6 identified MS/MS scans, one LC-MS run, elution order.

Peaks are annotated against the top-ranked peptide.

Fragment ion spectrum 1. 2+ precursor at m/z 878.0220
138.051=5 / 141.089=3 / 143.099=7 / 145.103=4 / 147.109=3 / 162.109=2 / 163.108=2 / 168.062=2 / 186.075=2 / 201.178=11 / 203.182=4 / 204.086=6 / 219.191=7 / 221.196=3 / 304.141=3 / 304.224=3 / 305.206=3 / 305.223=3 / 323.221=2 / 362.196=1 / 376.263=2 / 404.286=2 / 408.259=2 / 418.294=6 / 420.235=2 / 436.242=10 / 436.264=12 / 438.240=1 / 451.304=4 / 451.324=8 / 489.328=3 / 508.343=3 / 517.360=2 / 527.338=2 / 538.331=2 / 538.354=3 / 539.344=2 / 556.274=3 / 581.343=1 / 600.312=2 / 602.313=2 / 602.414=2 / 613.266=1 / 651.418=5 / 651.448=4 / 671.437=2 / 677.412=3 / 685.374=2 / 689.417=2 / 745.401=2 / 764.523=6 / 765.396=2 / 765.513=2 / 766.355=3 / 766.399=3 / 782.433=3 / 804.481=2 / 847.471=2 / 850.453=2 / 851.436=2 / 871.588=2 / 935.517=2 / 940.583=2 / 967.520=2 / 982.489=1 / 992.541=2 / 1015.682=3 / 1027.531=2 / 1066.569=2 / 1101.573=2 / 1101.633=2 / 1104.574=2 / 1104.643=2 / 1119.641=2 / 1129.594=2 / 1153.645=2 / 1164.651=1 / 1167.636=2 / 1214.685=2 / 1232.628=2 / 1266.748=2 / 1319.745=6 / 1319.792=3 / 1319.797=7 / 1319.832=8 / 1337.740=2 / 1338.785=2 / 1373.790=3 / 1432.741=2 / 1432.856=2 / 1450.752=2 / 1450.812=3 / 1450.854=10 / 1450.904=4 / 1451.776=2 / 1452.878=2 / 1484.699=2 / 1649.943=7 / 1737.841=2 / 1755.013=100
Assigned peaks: y1+ (451.324), y2+ (508.343), y6+ (967.520), y8+ (1153.645), y10+ (1337.740), b1+ (418.294), b2+ (489.328), b3+ (602.414), b8+ (1119.641), y10-H2O+ (1319.745), b4-H2O+ (671.437), b8-H2O+ (1101.633)
Possible identities:
* [iTRAQ8plex]-LALSVTTEQGK[iTRAQ8plex]: high
Modifications: an iTRAQ 8-plex tag on the N-terminus and an iTRAQ 8-plex tag on K11
Explained intensity: 10%
Bonds covered: 7 of 10

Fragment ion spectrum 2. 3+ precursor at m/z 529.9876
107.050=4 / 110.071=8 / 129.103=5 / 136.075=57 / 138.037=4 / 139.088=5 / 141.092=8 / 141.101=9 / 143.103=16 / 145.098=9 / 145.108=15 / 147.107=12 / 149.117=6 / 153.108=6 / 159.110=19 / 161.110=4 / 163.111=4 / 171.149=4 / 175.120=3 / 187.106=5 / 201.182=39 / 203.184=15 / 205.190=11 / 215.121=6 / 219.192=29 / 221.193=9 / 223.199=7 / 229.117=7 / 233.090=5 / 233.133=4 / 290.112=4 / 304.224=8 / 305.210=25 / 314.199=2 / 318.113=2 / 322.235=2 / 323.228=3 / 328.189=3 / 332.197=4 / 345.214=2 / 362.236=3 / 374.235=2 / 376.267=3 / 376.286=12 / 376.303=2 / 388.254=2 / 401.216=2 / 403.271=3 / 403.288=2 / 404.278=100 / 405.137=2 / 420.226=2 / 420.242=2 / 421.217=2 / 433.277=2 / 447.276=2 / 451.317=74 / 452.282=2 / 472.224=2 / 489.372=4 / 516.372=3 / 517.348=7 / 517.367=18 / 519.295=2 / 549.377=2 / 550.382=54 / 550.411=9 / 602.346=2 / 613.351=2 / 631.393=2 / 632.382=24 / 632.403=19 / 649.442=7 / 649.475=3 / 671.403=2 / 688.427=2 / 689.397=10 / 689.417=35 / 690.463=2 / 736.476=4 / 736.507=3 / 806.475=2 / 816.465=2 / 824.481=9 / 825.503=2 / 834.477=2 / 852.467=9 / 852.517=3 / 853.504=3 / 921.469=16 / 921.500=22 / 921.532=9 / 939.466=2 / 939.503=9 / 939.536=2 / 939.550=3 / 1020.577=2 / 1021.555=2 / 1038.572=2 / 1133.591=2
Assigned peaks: y1+ (451.317), y2+ (550.382), y3+ (649.442), y4+ (736.476), b1+ (404.278), b2+ (517.367), b3+ (632.382), b4+ (689.417), b5+ (852.467), b6+ (939.503), b7+ (1038.572), y6-NH3+ (939.550), b4-H2O+ (671.403), b5-H2O+ (834.477), b6-H2O+ (921.500), b7-H2O+ (1020.577), a1+ (376.286), a2+ (489.372), a5+ (824.481), internal SV-CO (159.110), internal SV (187.106), internal ID (229.117), Y immonium (136.075), whole tag (305.210)
Possible identities:
* [iTRAQ8plex]-VIDGYSVVK[iTRAQ8plex]: very high
Modifications: an iTRAQ 8-plex tag on the N-terminus and an iTRAQ 8-plex tag on K9
Explained intensity: 54%
Bonds covered: 8 of 8
Organism: Arachis hypogaea

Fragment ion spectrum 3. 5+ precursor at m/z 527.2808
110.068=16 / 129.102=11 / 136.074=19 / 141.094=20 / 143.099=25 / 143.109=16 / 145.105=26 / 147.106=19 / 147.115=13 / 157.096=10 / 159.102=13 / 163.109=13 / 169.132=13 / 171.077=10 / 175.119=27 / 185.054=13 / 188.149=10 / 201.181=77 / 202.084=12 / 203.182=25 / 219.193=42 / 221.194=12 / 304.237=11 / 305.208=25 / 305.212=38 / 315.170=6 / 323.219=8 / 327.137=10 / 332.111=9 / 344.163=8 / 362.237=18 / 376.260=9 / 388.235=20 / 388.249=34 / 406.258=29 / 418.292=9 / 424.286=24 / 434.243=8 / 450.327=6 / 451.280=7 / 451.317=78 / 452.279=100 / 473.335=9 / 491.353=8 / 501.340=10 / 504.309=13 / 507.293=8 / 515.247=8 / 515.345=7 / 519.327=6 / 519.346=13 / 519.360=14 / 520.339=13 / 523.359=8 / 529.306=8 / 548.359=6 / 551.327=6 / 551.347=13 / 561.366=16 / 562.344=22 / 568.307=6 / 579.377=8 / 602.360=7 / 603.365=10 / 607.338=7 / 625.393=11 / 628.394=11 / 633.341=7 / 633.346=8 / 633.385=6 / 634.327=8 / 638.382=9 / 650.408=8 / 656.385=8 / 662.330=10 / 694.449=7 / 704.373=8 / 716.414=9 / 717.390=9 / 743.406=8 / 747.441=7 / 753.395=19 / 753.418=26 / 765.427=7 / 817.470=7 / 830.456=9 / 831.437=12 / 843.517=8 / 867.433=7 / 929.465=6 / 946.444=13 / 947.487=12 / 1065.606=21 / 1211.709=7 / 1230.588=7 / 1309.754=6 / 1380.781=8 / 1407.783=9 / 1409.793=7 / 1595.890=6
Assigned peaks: y1+ (451.317), y2+ (579.377), y3+ (650.408), y4+ (765.427), y10++ (662.330), b1+ (452.279), b2+ (551.347), b3+ (638.382), b4+ (753.418), b7+ (1065.606), y2-H2O+ (561.366), y2-NH3+ (562.344), y3-NH3+ (633.385), y4-H2O+ (747.441), a1+ (424.286), a2+ (523.359), whole tag (305.212)
Possible identities:
* [iTRAQ8plex]-FVSDVGRFPVAGSEDDAQK[iTRAQ8plex]: very high
Modifications: an iTRAQ 8-plex tag on the N-terminus and an iTRAQ 8-plex tag on K19
Explained intensity: 28%
Bonds covered: 10 of 18
Organism: Arachis hypogaea

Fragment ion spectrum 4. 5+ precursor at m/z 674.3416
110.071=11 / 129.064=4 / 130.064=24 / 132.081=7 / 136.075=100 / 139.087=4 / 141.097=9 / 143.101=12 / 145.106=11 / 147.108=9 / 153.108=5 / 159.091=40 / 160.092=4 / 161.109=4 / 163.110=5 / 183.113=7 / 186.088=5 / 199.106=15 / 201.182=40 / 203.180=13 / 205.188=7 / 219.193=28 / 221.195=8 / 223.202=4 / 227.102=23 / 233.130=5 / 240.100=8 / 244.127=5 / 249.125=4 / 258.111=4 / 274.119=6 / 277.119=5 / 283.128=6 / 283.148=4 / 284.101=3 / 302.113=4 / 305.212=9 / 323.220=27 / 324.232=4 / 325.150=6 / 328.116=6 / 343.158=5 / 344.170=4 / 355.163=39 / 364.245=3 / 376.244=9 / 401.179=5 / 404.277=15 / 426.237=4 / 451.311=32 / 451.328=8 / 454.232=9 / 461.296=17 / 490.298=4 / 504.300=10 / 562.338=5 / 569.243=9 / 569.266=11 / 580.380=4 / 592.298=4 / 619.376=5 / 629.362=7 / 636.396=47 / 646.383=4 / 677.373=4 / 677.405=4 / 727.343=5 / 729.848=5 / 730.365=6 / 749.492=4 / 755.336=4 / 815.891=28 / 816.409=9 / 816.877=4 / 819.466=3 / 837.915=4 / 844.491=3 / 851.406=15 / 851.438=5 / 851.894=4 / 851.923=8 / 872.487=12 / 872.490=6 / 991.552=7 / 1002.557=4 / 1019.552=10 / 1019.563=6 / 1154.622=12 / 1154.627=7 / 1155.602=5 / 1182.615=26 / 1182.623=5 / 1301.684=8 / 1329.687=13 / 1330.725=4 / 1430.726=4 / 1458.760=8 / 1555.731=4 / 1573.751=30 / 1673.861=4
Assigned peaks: y1+ (451.311), y3+ (636.396), y4+ (749.492), b2+ (490.298), b3+ (646.383), b5+ (872.490), b6+ (1019.563), b7+ (1182.623), b8+ (1329.687), b9+ (1458.760), b10+ (1573.751), b11++ (815.891), b12++ (851.406), y3-NH3+ (619.376), y21-H2O++ (1430.726), b3-NH3+ (629.362), b10-H2O+ (1555.731), a5+ (844.491), a7+ (1154.622), a8+ (1301.684), internal QVD (343.158), internal PEQ (355.163), internal VDW (401.179), internal PEQV (454.232), internal PEQVDW (755.336), Y immonium (136.075), W immonium (159.091), whole tag (305.212), W immonium isotope (160.092)
Possible identities:
* [iTRAQ8plex]-GQRPEFYFEDGAYPEQVDWIGQK[iTRAQ8plex]: very high
Modifications: an iTRAQ 8-plex tag on the N-terminus and an iTRAQ 8-plex tag on K23
Explained intensity: 43%
Bonds covered: 13 of 22
Organism: Arachis hypogaea

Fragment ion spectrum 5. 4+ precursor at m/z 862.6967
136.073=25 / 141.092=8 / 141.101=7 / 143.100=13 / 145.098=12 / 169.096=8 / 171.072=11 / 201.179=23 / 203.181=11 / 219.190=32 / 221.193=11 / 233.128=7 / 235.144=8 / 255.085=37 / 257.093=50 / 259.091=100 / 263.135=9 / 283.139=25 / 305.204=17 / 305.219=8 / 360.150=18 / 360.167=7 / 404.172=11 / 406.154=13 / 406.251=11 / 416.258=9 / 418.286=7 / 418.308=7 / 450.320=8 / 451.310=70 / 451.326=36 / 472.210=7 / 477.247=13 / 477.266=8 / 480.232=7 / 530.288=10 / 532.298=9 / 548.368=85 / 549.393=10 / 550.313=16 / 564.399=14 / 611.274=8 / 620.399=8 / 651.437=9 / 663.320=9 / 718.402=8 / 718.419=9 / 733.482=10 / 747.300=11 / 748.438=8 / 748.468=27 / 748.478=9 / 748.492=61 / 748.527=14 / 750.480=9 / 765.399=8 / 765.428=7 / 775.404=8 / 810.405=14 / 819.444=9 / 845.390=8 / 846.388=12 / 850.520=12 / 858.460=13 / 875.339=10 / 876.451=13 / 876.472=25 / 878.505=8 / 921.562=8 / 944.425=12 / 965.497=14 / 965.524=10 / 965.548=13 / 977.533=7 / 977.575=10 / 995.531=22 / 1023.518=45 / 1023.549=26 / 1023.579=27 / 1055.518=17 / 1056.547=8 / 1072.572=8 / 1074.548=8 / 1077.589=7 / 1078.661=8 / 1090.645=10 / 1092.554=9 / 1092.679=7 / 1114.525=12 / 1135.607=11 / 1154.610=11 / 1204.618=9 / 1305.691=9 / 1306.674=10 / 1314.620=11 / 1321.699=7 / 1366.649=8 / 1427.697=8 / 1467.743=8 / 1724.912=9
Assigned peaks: y1+ (451.326), y2+ (564.399), y3+ (651.437), y4+ (748.492), y6+ (977.575), y7+ (1090.645), y16++ (1023.518), b3+ (550.313), b5+ (718.402), b6+ (819.444), b7+ (876.472), b8+ (1023.549), b11+ (1305.691), y20-NH3++ (1204.618), y22-NH3++ (1306.674), b3-H2O+ (532.298), b7-H2O+ (858.460), internal PAN (283.139)
Possible identities:
* [iTRAQ8plex]-TSGPATGFPANPFDFSAMSGLLNDPSIK[iTRAQ8plex]: high
Modifications: an iTRAQ 8-plex tag on the N-terminus and an iTRAQ 8-plex tag on K28
Explained intensity: 22%
Bonds covered: 13 of 27
Organism: Arachis hypogaea

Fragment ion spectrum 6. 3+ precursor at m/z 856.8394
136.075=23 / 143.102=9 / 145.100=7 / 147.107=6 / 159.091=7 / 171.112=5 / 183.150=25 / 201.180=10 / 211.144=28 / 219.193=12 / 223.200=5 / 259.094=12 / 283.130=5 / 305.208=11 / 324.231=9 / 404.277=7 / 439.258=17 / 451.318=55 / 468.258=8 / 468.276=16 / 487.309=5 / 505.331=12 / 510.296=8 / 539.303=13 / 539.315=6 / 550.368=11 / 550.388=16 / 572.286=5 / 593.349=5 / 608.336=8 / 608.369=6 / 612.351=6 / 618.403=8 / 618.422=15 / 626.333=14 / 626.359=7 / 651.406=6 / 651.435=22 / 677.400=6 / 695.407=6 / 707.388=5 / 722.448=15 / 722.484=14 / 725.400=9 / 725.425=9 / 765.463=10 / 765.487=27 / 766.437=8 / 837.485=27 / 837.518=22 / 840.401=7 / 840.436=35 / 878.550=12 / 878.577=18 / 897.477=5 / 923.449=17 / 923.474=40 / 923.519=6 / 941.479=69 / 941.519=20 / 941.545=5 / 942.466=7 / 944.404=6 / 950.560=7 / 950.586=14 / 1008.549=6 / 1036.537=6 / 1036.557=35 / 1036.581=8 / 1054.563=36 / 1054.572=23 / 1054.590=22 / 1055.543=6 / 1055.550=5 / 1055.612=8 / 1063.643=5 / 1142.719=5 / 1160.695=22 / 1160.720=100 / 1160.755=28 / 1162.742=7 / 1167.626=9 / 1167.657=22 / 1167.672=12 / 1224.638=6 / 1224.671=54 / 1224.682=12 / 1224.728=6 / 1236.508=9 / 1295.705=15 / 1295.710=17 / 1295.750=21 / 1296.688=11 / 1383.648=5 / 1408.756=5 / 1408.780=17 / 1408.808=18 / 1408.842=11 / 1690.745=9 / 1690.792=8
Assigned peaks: y1+ (451.318), y2+ (550.388), y3+ (651.435), y4+ (722.484), y5+ (837.485), y6+ (950.586), y8+ (1160.720), b1+ (468.276), b2+ (539.315), b3+ (626.333), b4+ (725.425), b5+ (840.436), b6+ (941.479), b7+ (1054.572), b8+ (1167.657), b9+ (1224.682), b10+ (1295.710), b11+ (1408.808), y8-H2O+ (1142.719), b3-H2O+ (608.336), b6-H2O+ (923.474), b7-H2O+ (1036.557), internal LG (171.112), internal LP-CO (183.150), internal LP (211.144), internal LPL (324.231), internal PLLD (439.258), internal PLLDA (510.296), Y immonium (136.075)
Possible identities:
* [iTRAQ8plex]-YASVDTLLGALPLLDATVK[iTRAQ8plex]: very high
Modifications: an iTRAQ 8-plex tag on the N-terminus and an iTRAQ 8-plex tag on K19
Explained intensity: 47%
Bonds covered: 17 of 18

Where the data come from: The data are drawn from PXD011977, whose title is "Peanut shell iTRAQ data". The sample is from Arachis hypogaea. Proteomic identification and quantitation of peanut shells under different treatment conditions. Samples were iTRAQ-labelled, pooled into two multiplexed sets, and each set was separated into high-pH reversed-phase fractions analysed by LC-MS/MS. The sample: run type: fraction series; material: shell; extract: high-pH reversed-phase peptide fraction; itraq channels: mixed treatment conditions. Protease: trypsin. Acquisition instrument: TripleTOF 5600.